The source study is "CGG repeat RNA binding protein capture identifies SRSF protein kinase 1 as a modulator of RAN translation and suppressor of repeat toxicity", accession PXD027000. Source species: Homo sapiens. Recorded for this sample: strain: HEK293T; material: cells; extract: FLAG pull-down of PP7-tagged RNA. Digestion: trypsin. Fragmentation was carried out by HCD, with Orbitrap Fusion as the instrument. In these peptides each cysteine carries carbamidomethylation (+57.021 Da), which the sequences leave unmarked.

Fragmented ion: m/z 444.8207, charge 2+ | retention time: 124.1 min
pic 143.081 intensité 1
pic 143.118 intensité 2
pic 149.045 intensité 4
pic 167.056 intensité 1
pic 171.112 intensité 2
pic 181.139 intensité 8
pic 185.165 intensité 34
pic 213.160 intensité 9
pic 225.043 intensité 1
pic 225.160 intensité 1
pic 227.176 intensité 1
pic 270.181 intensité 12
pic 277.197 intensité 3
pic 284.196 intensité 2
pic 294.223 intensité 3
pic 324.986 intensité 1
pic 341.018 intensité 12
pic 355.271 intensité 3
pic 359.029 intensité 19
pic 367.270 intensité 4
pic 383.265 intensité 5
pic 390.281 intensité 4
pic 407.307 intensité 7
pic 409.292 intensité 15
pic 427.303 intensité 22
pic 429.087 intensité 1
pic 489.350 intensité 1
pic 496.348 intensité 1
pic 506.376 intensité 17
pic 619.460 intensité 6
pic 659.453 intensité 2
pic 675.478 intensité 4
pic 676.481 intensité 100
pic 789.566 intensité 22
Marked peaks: 143.118 (internal-LG-CO), 171.112 (internal-LG), 181.139 (y1), 185.165 (a2), 213.160 (b2), 227.176 (internal-LL), 270.181 (b3), 277.197 (y2-NH3), 284.196 (internal-LGL), 294.223 (y2), 355.271 (a4), 383.265 (b4), 390.281 (y3-NH3), 407.307 (y3), 489.350 (y4-NH3), 506.376 (y4), 619.460 (y5), 659.453 (y6-NH3), 676.481 (y6), 789.566 (y7)
Possible peptides:
1) VLGLVLLR[Label:13C(6)] [0.99]
Mods: a heavy SILAC label on R8; Calculated mass: 887.6264 Da; Precursor mass error: +0.6 ppm; Matched intensity: 73%; Bond coverage: 7 of 7; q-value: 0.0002